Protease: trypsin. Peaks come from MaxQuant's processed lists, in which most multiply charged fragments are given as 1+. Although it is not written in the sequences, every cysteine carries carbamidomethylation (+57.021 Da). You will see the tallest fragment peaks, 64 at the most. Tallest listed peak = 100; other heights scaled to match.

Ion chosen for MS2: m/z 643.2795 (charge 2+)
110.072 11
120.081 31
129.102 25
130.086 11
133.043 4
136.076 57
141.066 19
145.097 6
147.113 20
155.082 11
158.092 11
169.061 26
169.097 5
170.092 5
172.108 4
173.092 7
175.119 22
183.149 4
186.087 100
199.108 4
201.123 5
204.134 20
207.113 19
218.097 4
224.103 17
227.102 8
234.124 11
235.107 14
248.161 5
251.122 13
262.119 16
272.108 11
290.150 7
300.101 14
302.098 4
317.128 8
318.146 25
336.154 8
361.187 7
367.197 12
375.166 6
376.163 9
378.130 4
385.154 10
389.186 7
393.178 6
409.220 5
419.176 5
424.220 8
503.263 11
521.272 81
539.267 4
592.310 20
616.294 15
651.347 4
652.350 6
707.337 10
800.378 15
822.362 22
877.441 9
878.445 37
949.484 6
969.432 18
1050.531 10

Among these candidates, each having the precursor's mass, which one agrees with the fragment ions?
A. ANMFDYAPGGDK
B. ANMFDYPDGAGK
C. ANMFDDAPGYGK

ANMFDDAPGYGK, listed as C. Matched b and y ions by option: 6 for A, 7 for B and 11 for C.

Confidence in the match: confident, 99%
Ions assigned:
b2	186.087
y5	521.272
Imm-Y	136.076
Imm-F	120.081
b2-NH3	169.061
y1-H2O	129.102
internal-PGY	318.146
y8	822.362
y2	204.134
y6	592.310
y1	147.113
y9	969.432
b3-NH3	300.101
y3	367.197
y1-NH3	130.086
a2	158.092
internal-PG	155.082
y7	707.337
b3	317.128
y4	424.220
internal-PGYG	375.166
internal-AP	169.097
internal-FDD	378.130
internal-DDA	302.098